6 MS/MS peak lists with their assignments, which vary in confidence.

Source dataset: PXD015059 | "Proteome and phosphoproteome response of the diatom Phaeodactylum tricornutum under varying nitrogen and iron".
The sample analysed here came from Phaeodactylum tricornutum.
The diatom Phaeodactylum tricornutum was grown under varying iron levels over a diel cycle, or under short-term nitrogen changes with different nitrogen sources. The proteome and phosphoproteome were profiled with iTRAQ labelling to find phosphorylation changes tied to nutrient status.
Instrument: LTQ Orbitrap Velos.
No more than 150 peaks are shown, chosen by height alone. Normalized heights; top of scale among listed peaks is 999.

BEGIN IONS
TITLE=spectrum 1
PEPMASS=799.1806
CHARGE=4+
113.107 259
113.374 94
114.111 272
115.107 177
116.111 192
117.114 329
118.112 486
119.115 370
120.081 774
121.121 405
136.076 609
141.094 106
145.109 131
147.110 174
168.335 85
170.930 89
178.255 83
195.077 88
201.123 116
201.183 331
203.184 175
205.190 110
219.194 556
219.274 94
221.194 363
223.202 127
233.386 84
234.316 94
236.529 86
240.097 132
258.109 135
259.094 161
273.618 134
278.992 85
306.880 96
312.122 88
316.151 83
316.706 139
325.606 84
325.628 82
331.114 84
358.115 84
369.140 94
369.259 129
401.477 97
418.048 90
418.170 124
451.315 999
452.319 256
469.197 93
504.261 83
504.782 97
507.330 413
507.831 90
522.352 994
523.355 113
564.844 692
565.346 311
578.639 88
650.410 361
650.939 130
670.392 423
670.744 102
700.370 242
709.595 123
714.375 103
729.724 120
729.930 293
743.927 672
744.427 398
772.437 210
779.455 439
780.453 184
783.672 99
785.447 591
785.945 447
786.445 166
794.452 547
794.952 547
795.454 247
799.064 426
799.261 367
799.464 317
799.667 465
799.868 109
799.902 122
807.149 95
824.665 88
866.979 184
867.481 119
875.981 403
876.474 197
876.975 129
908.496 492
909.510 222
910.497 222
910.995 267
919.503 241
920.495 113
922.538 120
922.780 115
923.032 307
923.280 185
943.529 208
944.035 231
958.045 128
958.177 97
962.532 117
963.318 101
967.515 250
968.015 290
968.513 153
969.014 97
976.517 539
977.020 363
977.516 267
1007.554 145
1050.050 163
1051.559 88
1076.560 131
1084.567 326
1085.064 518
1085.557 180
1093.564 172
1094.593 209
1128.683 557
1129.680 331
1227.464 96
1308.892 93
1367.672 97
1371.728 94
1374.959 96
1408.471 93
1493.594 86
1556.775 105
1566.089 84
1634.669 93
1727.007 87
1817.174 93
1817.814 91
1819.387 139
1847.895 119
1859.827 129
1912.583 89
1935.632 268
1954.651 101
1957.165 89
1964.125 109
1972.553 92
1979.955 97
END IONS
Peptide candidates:
* [iTRAQ8plex]-K[iTRAQ8plex]YIDPNFTYSNFSVEEQAK[iTRAQ8plex] via the M+1 peak [99%]
Modifications: an iTRAQ 8-plex tag on the N-terminus, an iTRAQ 8-plex tag on K1 and an iTRAQ 8-plex tag on K19
Calculated monoisotopic mass: 3191.6907 Da
Intensity explained: 60%
Neutral mass: 3192.693 Da (M+1 peak)
Residues whose order the peaks leave open: Y2-I3, P5-N6
Matched peaks:
- y1 +K[iTRAQ8plex], 451.315
- y2 +A, 522.352
- y3 +Q, 650.410
- y4 +E, 779.455
- y5 +E, 908.496
- y6 +V, 1007.554
- y7 +S, 1094.593
- b1^2+ +[iTRAQ8plex]-K[iTRAQ8plex], 369.259
- b3^2+ +YI, 507.330
- b4 +D, 1128.683
- b4^2+, 564.844
- b6^2+ +PN, 670.392
- b7^2+ +F, 743.927
- b8^2+ +T, 794.452
- b9^2+ +Y, 875.981
- b10^2+ +S, 919.503
- b11^2+ +N, 976.517
- b12^2+ +F, 1050.050
- b13^2+ +S, 1093.564
- b8-18^2+, 785.447
- b9-18^2+, 866.979
- b10-18^2+, 910.497
- b11-18^2+, 967.515
- b13-18^2+, 1084.567
- b13-17^2+, 1085.064
- internal EQ-18, 240.097
- internal EQ, 258.109
- internal EE, 259.094
- internal SVE, 316.151
- Y immonium, 136.076
- tag reporter, 113.107
- tag reporter, 114.111
- tag reporter, 115.107
- tag reporter, 116.111
- tag reporter, 117.114
- tag reporter, 118.112
- tag reporter, 119.115
- tag reporter, 121.121
- y1 13C, 452.319
- b3^2+ 13C, 507.831
- y2 13C, 523.355
- b4^2+ 13C, 565.346
- b7^2+ 13C, 744.427
- y4 13C, 780.453
- b8-18^2+ 13C, 785.945
- b8-18^2+ 13C2, 786.445
- b8^2+ 13C, 794.952
- b8^2+ 13C2, 795.454
- b9-18^2+ 13C, 867.481
- b9^2+ 13C, 876.474
- b9^2+ 13C2, 876.975
- y5 13C, 909.510
- b10-18^2+ 13C, 910.995
- b11-18^2+ 13C, 968.015
- b11-18^2+ 13C2, 968.513
- b11-18^2+ 13C3, 969.014
- b11^2+ 13C, 977.020
- b11^2+ 13C2, 977.516
- b13-17^2+ 13C, 1085.557
- b4 13C, 1129.680

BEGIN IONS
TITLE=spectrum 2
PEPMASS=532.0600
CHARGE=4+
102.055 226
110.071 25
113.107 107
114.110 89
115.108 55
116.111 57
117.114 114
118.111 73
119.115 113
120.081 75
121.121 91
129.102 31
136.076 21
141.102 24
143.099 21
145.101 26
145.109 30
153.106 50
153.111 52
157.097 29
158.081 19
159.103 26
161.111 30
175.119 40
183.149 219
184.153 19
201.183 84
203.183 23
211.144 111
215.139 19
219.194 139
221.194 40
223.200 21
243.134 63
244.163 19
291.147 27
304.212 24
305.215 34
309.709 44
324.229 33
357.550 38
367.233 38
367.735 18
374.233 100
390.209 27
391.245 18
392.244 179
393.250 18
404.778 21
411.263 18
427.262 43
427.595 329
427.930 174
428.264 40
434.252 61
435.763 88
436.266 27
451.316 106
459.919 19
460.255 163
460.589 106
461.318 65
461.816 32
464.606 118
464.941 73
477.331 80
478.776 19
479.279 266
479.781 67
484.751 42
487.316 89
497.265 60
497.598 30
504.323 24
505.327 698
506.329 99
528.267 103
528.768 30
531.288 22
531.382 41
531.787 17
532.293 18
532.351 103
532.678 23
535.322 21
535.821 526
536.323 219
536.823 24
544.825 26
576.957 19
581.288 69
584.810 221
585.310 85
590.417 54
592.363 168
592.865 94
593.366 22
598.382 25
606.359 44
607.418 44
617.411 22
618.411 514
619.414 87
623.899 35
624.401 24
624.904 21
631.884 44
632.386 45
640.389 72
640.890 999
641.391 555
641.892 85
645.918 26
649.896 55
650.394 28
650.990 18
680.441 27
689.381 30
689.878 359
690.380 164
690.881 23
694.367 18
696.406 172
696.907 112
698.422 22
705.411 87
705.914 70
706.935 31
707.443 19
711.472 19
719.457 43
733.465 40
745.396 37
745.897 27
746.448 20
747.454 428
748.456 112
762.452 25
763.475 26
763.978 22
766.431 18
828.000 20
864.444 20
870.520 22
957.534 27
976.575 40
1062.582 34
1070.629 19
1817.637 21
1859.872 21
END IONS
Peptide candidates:
* [iTRAQ8plex]-SLLEPILSHGS[Phospho]K[iTRAQ8plex]R [90%]
Modifications: an iTRAQ 8-plex tag on the N-terminus, phosphorylation on S11 and an iTRAQ 8-plex tag on K12
Calculated monoisotopic mass: 2124.1918 Da
Intensity explained: 71%
Neutral mass: 2124.211 Da
Residues whose order the peaks leave open: P5-I6, H9-S11
Matched peaks:
- y1 +R, 175.119
- y2 +K[iTRAQ8plex], 607.418
- y2^2+, 304.212
- y5^2+ +HGS[Phospho], 484.751
- y6^2+ +S, 528.267
- y7^2+ +L, 584.810
- y7^3+, 390.209
- y9^2+ +PI, 689.878
- y9^3+, 460.255
- y12^4+ +LLE, 434.252
- b1 +[iTRAQ8plex]-S, 392.244
- b2 +L, 505.327
- b3 +L, 618.411
- b4 +E, 747.454
- y4-98, 733.465
- y4-98^2+, 367.233
- y5-98, 870.520
- y5-98^2+, 435.763
- y6-98^2+, 479.279
- y7-98, 1070.629
- y7-98^2+, 535.821
- y8-98^2+, 592.363
- y9-98^2+, 640.890
- y10-98^2+, 705.411
- y10-18^2+, 745.396
- b2-18, 487.316
- a2, 477.331
- a3, 590.417
- a4, 719.457
- internal PI-28, 183.149
- internal PI, 211.144
- internal LE-28, 215.139
- internal LE, 243.134
- internal PIL, 324.229
- internal PILS, 411.263
- E immonium, 102.055
- H immonium, 110.071
- cleaved tag, 305.215
- tag reporter, 113.107
- tag reporter, 114.110
- tag reporter, 115.108
- tag reporter, 116.111
- tag reporter, 117.114
- tag reporter, 118.111
- tag reporter, 119.115
- tag reporter, 121.121
- internal PI-28 13C, 184.153
- y4-98^2+ 13C, 367.735
- b1 13C, 393.250
- y5-98^2+ 13C, 436.266
- y9^3+ 13C, 460.589
- y6-98^2+ 13C, 479.781
- b2 13C, 506.329
- y6^2+ 13C, 528.768
- y7-98^2+ 13C, 536.323
- y7-98^2+ 13C2, 536.823
- y7^2+ 13C, 585.310
- y8-98^2+ 13C, 592.865
- y8-98^2+ 13C2, 593.366
- b3 13C, 619.414
- y9-98^2+ 13C, 641.391
- y9-98^2+ 13C2, 641.892
- y9^2+ 13C, 690.380
- y9^2+ 13C2, 690.881
- y10-98^2+ 13C, 705.914
- y10-18^2+ 13C, 745.897
- b4 13C, 748.456

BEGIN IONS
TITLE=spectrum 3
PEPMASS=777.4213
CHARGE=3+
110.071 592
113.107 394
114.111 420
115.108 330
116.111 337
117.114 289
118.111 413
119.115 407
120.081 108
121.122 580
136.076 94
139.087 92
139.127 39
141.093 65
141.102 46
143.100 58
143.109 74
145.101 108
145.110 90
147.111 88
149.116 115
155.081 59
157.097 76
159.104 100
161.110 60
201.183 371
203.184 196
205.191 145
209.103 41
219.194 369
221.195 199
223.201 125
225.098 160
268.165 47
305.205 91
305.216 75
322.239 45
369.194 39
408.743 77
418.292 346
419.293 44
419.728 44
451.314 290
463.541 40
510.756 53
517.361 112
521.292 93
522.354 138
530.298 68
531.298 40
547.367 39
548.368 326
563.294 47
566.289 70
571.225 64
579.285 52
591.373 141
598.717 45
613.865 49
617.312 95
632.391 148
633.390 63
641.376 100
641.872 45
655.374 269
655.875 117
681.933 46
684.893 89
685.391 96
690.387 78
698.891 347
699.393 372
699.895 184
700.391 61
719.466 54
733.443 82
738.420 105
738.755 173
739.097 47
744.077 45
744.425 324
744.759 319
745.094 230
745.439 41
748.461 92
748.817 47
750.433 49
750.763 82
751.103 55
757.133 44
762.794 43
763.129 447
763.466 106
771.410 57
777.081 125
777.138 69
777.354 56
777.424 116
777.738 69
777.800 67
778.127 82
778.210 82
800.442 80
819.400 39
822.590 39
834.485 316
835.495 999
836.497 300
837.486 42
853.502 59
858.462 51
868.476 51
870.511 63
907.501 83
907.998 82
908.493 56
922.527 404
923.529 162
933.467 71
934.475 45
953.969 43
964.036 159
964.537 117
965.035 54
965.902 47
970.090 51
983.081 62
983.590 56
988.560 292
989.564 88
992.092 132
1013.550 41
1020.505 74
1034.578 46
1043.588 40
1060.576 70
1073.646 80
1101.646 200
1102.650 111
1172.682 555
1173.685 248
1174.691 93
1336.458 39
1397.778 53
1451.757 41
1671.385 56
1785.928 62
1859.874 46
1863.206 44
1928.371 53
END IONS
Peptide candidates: unidentified
Neutral mass: 2329.242 Da

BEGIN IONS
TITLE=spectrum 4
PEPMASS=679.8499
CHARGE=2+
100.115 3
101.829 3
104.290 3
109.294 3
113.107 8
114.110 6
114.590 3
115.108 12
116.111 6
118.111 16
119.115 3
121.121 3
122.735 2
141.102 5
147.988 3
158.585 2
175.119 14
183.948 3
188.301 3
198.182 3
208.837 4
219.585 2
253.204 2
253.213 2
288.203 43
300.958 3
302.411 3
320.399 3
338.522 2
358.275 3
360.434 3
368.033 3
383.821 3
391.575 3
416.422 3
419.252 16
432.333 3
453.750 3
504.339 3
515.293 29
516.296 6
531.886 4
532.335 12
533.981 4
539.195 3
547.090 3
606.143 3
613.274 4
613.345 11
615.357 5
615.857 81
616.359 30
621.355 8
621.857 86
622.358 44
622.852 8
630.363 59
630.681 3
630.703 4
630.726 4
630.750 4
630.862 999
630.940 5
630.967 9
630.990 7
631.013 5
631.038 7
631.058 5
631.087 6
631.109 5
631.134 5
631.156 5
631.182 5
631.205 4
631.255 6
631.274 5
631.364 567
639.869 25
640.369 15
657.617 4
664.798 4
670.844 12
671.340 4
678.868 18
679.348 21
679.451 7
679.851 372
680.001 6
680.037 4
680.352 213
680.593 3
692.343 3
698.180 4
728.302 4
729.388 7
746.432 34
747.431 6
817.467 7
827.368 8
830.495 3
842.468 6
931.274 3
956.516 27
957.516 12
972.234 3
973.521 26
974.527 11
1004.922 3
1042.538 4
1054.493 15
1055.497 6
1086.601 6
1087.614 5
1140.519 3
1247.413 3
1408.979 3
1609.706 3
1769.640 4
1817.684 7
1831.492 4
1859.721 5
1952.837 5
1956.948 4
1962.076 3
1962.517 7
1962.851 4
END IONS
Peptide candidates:
* [iTRAQ8plex]-NIVDASS[Phospho]LR [55%]
* [iTRAQ8plex]-NIVDAS[Phospho]SLR [40%]
Neutral mass: 1357.685 Da
Matched peaks (best match):
- y1 +R, 175.119
- y2 +L, 288.203
- y5 +ASS[Phospho], 613.274
- y6 +D, 728.302
- y7 +V, 827.368
- b1 +[iTRAQ8plex]-N, 419.252
- b2 +I, 532.335
- b4 +VD, 746.432
- b5 +A, 817.467
- y8-98, 842.468
- b4-17, 729.388
- b7-98, 973.521
- b7-17, 1054.493
- b8-98, 1086.601
- a2, 504.339
- precursor-98^2+, 630.862
- precursor-18^2+, 670.844
- precursor^2+, 679.851
- tag reporter, 113.107
- tag reporter, 114.110
- tag reporter, 115.108
- tag reporter, 116.111
- tag reporter, 118.111
- tag reporter, 119.115
- tag reporter, 121.121
- precursor-18^2+ 13C, 671.340
- precursor^2+ 13C, 680.352
- b4 13C, 747.431
- b7-98 13C, 974.527
- b7-17 13C, 1055.497
- b8-98 13C, 1087.614

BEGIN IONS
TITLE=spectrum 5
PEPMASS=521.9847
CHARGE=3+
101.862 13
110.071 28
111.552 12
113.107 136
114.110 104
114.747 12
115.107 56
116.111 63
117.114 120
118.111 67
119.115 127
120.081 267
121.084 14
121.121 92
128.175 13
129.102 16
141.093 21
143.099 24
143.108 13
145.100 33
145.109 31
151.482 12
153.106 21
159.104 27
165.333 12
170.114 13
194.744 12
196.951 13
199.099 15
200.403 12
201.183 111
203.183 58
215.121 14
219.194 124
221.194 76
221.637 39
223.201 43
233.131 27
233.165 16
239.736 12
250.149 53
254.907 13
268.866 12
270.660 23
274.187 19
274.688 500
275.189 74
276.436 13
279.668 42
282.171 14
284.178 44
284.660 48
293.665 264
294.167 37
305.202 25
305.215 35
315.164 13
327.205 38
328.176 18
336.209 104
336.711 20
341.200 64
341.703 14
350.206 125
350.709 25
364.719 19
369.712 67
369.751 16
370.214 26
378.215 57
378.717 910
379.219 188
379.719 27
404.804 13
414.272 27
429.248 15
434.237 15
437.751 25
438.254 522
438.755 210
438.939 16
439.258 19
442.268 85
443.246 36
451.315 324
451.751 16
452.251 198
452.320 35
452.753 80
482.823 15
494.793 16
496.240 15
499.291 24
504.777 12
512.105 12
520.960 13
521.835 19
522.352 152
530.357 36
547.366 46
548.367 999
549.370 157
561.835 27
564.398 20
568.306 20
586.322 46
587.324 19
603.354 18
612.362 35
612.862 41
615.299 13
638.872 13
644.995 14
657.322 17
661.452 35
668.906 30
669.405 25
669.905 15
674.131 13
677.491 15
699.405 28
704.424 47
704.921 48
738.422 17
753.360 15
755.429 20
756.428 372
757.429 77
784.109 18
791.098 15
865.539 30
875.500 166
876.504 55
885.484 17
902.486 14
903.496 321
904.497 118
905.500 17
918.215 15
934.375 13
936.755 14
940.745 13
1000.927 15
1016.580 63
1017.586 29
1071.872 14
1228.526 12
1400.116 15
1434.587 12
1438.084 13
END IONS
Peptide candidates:
* [iTRAQ8plex]-HGSLGFLPK[iTRAQ8plex] [99%]
Modifications: an iTRAQ 8-plex tag on the N-terminus and an iTRAQ 8-plex tag on K9
Calculated monoisotopic mass: 1562.9394 Da
Intensity explained: 67%
Neutral mass: 1562.932 Da
Residues whose order the peaks leave open: none
Matched peaks:
- y1 +K[iTRAQ8plex], 451.315
- y2 +P, 548.367
- y2^2+, 274.688
- y3 +L, 661.452
- y5 +GF, 865.539
- b1 +[iTRAQ8plex]-H, 442.268
- b1^2+, 221.637
- b2 +G, 499.291
- b2^2+, 250.149
- b3 +S, 586.322
- b3^2+, 293.665
- b4 +L, 699.405
- b4^2+, 350.206
- b5 +G, 756.428
- b5^2+, 378.717
- b6 +F, 903.496
- b6^2+, 452.251
- b7 +L, 1016.580
- y2-18, 530.357
- b3-18, 568.306
- b3-18^2+, 284.660
- b4-18^2+, 341.200
- b5-18, 738.422
- b5-18^2+, 369.712
- b6-18, 885.484
- b6-18^2+, 443.246
- a1, 414.272
- a6, 875.500
- internal GSLG, 315.164
- H immonium, 110.071
- cleaved tag, 305.215
- tag reporter, 113.107
- tag reporter, 114.110
- tag reporter, 115.107
- tag reporter, 116.111
- tag reporter, 117.114
- tag reporter, 118.111
- tag reporter, 119.115
- tag reporter, 121.121
- y2^2+ 13C, 275.189
- b3^2+ 13C, 294.167
- b4-18^2+ 13C, 341.703
- b4^2+ 13C, 350.709
- b5-18^2+ 13C, 370.214
- b5^2+ 13C, 379.219
- b5^2+ 13C2, 379.719
- y1 13C, 452.320
- b6^2+ 13C, 452.753
- y2 13C, 549.370
- b3 13C, 587.324
- b5 13C, 757.429
- a6 13C, 876.504
- b6 13C, 904.497
- b6 13C2, 905.500
- b7 13C, 1017.586

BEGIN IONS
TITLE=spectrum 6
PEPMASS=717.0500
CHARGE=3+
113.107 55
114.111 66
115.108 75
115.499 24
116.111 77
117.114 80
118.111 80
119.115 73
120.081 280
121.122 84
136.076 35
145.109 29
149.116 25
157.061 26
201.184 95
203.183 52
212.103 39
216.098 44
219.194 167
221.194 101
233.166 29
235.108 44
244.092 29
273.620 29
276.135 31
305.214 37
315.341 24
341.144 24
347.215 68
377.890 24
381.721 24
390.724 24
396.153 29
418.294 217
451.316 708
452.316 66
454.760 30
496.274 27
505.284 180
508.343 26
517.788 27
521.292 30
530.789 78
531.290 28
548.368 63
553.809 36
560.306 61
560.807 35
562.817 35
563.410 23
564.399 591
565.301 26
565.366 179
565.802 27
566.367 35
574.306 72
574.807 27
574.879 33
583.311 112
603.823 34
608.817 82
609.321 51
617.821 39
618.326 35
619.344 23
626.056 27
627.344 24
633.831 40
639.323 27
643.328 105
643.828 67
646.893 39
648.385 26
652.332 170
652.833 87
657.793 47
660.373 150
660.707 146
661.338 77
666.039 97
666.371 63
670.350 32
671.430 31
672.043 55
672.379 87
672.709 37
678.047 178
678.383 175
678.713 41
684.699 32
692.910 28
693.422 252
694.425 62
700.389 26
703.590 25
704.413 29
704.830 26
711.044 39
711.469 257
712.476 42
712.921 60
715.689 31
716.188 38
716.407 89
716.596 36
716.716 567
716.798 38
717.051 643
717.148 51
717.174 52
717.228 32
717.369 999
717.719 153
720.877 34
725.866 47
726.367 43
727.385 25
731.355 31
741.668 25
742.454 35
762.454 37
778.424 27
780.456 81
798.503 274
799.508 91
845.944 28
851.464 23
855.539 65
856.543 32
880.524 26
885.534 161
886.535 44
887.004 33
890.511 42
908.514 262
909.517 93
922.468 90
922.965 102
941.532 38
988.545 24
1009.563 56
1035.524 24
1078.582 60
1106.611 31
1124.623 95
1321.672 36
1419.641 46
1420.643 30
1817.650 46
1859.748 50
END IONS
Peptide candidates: no peptide assigned
Neutral mass: 2148.128 Da